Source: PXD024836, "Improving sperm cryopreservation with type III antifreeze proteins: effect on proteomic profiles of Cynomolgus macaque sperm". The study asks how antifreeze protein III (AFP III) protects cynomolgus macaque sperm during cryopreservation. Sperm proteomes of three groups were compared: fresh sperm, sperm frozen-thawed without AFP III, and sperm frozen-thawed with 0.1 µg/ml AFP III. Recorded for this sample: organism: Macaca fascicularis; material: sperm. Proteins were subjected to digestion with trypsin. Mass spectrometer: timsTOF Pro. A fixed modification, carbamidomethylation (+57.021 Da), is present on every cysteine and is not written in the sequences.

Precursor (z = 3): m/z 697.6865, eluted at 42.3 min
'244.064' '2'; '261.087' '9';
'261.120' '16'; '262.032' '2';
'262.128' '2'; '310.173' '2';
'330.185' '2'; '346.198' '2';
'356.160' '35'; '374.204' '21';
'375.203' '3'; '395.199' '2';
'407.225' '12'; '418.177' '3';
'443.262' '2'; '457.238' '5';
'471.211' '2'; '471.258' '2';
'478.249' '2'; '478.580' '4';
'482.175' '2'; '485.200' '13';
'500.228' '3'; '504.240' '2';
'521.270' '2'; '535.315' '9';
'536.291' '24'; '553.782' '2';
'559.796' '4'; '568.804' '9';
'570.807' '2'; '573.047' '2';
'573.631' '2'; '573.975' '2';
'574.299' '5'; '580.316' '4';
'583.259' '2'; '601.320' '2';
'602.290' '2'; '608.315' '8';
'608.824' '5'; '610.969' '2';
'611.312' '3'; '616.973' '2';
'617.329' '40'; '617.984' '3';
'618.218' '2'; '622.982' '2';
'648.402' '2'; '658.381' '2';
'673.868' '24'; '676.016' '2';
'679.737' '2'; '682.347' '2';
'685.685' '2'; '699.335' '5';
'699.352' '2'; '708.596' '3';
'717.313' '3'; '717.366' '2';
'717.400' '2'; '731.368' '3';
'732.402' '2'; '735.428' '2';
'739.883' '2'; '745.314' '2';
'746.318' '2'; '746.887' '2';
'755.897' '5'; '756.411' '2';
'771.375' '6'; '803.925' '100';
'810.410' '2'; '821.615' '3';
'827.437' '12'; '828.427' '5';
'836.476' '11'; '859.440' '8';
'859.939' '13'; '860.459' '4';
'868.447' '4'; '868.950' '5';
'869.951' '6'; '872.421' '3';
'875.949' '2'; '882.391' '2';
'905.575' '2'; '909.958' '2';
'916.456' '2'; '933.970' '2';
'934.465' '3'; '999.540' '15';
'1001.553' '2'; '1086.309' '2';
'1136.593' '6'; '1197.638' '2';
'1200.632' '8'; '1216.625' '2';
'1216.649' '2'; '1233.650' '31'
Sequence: [-18.0106]-ELMEPYIPHYTSLKPYK
Chance of being right: 75%
Lower-ranked matches: anything else - 25%
What each peak is: 261.087 internal ME | 261.120 internal PY | 310.173 y2 | 356.160 b3 | 374.204 internal PYI | 407.225 y3 | 471.258 internal PYIP | 485.200 b4 | 535.315 y4 | 559.796 y9-H2O^2+ | 568.804 y9^2+ | 608.315 internal PYIPH | 617.329 y10^2+ | 622.982 y15^3+ | 648.402 y5 | 673.868 y11^2+ | 699.335 internal PHYTSL | 735.428 y6 | 745.314 b6 | 746.887 y12-NH3^2+ | 771.375 internal PYIPHY | 803.925 y13^2+ | 836.476 y7 | 859.440 y14-H2O^2+ | 859.939 y14-NH3^2+ | 868.447 y14^2+ | 868.950 y14^2+ isotope | 933.970 y15^2+ | 934.465 y15^2+ isotope | 999.540 y8 | 1136.593 y9 | 1216.625 y10-NH3 | 1233.650 y10